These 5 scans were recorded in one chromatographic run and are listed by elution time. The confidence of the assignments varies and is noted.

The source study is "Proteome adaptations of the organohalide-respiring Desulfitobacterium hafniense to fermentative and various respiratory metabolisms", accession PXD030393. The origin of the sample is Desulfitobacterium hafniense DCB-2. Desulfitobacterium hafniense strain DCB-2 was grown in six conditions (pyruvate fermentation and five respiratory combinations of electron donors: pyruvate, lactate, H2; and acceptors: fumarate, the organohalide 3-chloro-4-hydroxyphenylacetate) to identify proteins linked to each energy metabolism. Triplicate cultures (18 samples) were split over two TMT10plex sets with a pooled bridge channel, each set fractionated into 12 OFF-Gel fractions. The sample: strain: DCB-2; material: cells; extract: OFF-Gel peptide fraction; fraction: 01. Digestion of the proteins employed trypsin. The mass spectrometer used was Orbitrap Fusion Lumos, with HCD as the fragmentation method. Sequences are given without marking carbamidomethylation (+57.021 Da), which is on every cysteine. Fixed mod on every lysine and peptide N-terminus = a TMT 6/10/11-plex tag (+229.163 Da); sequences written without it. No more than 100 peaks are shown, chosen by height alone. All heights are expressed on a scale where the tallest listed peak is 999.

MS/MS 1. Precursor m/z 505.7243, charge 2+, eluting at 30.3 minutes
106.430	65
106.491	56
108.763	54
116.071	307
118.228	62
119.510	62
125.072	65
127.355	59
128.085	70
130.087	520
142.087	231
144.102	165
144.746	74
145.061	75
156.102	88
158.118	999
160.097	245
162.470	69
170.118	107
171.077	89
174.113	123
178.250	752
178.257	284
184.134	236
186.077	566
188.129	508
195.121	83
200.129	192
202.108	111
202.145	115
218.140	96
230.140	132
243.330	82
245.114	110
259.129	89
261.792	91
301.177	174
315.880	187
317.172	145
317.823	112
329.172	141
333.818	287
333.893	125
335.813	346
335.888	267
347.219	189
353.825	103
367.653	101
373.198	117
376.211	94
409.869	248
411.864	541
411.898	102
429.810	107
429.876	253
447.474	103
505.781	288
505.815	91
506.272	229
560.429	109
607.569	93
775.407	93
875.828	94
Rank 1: not identified

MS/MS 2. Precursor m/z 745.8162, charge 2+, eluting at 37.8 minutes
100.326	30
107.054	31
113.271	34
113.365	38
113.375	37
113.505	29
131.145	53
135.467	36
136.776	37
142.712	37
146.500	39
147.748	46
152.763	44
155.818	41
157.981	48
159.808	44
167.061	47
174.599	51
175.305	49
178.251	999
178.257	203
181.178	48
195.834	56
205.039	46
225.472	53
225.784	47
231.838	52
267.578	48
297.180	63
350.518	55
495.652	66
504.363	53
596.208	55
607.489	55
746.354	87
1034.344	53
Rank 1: no peptide assigned

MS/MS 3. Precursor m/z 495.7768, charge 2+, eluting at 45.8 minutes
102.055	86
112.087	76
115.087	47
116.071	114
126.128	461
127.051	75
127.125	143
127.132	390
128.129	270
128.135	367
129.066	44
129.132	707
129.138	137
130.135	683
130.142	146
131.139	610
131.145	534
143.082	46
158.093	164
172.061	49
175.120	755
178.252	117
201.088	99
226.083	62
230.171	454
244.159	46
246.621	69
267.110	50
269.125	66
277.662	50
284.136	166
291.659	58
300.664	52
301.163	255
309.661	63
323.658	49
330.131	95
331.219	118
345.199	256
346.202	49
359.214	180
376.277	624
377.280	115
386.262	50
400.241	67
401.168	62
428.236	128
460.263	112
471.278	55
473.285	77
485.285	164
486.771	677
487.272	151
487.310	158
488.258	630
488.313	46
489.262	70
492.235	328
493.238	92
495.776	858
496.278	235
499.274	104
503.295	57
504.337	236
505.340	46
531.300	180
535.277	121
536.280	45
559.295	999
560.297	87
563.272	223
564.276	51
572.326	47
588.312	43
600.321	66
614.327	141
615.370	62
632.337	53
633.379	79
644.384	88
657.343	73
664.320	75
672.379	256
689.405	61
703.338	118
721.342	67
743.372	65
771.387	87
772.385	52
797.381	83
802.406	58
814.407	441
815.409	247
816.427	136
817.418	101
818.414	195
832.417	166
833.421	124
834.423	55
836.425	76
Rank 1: no confident match

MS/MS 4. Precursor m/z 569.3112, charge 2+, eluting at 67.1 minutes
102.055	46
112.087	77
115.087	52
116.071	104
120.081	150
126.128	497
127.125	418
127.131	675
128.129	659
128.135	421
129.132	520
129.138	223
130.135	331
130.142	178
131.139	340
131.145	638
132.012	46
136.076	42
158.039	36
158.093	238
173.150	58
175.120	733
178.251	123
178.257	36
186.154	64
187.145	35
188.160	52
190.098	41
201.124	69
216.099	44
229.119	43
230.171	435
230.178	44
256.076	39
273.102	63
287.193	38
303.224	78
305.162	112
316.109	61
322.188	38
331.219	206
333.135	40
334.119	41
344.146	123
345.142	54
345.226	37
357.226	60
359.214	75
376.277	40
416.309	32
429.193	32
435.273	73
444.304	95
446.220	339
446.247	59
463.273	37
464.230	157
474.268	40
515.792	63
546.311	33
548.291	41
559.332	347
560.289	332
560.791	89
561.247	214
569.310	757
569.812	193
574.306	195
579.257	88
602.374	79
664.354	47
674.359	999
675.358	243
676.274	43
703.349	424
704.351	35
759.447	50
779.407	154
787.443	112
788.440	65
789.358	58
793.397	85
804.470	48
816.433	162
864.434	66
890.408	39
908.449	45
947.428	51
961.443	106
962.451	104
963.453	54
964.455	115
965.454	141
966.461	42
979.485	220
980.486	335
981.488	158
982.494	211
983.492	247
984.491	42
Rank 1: ESQELFR
Confidence: likely
Assignments:
m/z 175.120: y1
m/z 322.188: y2
m/z 435.273: y3
m/z 779.407: y6
m/z 359.214: b1
m/z 446.247: b2
m/z 574.306: b3
m/z 703.349: b4
m/z 816.433: b5
m/z 158.093: y1-NH3
m/z 305.162: y2-NH3
m/z 674.359: y5-H2O
m/z 331.219: a1
m/z 546.311: a3
m/z 675.358: a4
m/z 788.440: a5
m/z 569.310: parent²⁺
m/z 345.142: int SQE
m/z 102.055: imm E
m/z 112.087: imm R-NH3
m/z 120.081: imm F
m/z 230.171: tag ion
m/z 126.128: reporter ion
m/z 127.125: reporter ion
m/z 127.131: reporter ion
m/z 128.129: reporter ion
m/z 128.135: reporter ion
m/z 129.132: reporter ion
m/z 129.138: reporter ion
m/z 130.135: reporter ion
m/z 130.142: reporter ion
m/z 131.139: reporter ion
m/z 131.145: reporter ion
m/z 569.812: parent²⁺ 13C
m/z 704.351: b4 13C

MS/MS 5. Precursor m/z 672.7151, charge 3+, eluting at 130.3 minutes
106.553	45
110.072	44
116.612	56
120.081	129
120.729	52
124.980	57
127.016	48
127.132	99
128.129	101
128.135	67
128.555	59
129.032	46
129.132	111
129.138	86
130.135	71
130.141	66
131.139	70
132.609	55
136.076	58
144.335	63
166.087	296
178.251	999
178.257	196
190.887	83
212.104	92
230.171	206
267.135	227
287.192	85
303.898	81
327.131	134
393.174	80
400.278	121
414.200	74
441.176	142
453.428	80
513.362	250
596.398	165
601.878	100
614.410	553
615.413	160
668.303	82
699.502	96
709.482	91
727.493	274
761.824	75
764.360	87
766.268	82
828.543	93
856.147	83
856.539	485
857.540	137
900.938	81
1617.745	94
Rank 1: unknown